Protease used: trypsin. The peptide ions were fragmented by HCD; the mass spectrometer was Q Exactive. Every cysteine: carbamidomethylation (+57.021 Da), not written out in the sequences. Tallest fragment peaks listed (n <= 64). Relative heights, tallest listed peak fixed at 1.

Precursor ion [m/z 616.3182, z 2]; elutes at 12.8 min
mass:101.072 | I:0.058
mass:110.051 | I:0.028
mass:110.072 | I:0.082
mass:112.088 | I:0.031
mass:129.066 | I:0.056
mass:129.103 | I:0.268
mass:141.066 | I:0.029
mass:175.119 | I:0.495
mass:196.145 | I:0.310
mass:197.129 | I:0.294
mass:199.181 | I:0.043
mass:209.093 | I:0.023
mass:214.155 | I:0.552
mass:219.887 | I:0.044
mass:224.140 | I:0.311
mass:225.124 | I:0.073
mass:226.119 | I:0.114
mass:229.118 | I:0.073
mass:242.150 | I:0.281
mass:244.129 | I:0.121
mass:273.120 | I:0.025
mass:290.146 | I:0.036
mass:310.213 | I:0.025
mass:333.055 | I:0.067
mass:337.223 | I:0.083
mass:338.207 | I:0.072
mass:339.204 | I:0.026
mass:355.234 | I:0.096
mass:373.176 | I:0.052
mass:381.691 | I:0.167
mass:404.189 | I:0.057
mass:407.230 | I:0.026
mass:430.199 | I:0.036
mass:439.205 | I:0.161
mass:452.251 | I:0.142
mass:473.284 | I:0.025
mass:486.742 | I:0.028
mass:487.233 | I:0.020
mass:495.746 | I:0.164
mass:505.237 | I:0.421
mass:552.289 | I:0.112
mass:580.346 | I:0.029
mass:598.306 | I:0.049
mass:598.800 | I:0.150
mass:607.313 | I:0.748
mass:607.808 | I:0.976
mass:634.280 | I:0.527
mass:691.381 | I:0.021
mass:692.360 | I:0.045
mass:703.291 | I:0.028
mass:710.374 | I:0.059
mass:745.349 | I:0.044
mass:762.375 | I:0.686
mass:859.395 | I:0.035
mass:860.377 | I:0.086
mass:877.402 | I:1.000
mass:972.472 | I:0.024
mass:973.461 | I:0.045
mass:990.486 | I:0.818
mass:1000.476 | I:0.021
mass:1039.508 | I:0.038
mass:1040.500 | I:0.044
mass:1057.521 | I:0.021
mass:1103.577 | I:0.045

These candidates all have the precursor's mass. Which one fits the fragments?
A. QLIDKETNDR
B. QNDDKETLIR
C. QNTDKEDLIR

A, QLIDKETNDR.

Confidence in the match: 99%
Identified fragments:
* 877.402 = y7
* 607.808 = precursor-NH3^2+
* 990.486 = y8
* 607.313 = precursor-H2O^2+
* 762.375 = y6
* 214.155 = a2
* 634.280 = y5
* 175.119 = y1
* 505.237 = y4
* 224.140 = b2-H2O
* 242.150 = b2
* 381.691 = y6^2+
* 495.746 = y8^2+
* 439.205 = y7^2+
* 452.251 = b4-H2O
* 244.129 = internal DK
* 552.289 = y9^2+
* 355.234 = b3
* 860.377 = y7-NH3
* 337.223 = b3-H2O
* 225.124 = b2-NH3
* 229.118 = internal ID
* 338.207 = b3-NH3
* 710.374 = b6-NH3
* 101.072 = a1
* 404.189 = y3
* 373.176 = y6-NH3^2+
* 1103.577 = y9
* 973.461 = y8-NH3
* 1040.500 = b9-NH3
* 745.349 = y6-NH3
* 1039.508 = b9-H2O
* 430.199 = y7-H2O^2+
* 290.146 = y2
* 859.395 = y7-H2O
* 112.088 = imm. R-NH3
* 580.346 = b5-H2O
* 486.742 = y8-H2O^2+
* 273.120 = y2-NH3
* 972.472 = y8-H2O
* 1057.521 = b9